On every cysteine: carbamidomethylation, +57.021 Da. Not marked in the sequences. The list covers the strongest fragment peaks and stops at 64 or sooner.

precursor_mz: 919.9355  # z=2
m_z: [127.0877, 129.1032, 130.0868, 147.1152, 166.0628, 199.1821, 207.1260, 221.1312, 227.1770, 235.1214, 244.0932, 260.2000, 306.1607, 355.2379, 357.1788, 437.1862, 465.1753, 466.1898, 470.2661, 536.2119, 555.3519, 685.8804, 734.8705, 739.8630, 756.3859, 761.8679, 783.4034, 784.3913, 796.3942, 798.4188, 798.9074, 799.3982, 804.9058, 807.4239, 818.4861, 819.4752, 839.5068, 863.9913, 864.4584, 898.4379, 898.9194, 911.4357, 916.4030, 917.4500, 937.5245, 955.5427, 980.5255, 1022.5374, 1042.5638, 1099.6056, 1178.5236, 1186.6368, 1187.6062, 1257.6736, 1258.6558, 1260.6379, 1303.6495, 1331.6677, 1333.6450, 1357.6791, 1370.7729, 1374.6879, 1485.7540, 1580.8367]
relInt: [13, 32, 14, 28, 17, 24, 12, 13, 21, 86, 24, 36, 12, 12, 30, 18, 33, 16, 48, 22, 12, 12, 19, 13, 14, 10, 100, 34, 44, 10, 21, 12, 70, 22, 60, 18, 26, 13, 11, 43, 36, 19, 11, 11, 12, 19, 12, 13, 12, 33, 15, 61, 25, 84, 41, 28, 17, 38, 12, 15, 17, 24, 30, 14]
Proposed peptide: DDPHACYSTVFDK[Carbamyl]LK
Confidence: 25%
Neutral mass: 1837.856 Da
Peak labels: 147.1152 is y1, 260.2000 is y2, 1303.6495 is y10, 1374.6879 is y11, 756.3859 is y12++, 804.9058 is y13++, 465.1753 is b4, 536.2119 is b5, 129.1032 is y1-H2O, 130.0868 is y1-NH3, 1357.6791 is y11-NH3, 796.3942 is y13-NH3++, 437.1862 is a4, 911.4357 is prec-NH3++

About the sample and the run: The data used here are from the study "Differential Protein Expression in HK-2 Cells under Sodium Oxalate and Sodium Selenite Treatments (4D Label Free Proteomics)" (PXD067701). Origin (species): Homo sapiens. Conditions of this sample: strain: HK-2; material: cells. Enzymatic digestion was performed using trypsin. The instrument in this experiment was Q Exactive; ions were fragmented by HCD.